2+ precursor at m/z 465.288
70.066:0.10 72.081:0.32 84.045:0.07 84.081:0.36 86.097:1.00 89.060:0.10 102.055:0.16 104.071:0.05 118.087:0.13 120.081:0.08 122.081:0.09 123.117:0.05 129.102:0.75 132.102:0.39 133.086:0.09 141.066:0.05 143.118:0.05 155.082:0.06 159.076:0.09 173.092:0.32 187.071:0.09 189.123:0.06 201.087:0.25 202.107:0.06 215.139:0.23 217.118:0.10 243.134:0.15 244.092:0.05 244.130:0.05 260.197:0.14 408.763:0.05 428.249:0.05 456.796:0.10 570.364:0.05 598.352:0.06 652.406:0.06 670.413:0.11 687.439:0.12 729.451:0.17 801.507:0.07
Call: LESIKGIAV
Match probability: 0.90
Intensity explained: 43%
Protein match: Sideroflexin-4 (SFXN4, Q6P4A7)
Protein's organism: Homo sapiens
Precursor neutral mass: 928.561 Da
Order taken from the database: L1-E2, S3-I7
Fragment annotation: y1 +V (118.087) | y2 +A (189.123) | y7 (687.439) | b2 +LE (243.134) | y7-17 (670.413) | a2 (215.139) | immonium V (72.081) | immonium E-18 (84.045) | immonium K-17 (84.081) | immonium L/I (86.097) | immonium E (102.055)

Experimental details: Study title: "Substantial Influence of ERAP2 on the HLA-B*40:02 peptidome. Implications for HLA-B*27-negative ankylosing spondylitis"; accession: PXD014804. Sample from Homo sapiens. Sample conditions: strain: HMy2.C1R transfected with HLA-B*40:02; material: B lymphoblastoid cells; extract: HLA class I-bound peptides (W6/32 immunoaffinity, acid elution). Peptides analyzed as is, no protease digest. Spectra were recorded on Q Exactive using HCD fragmentation.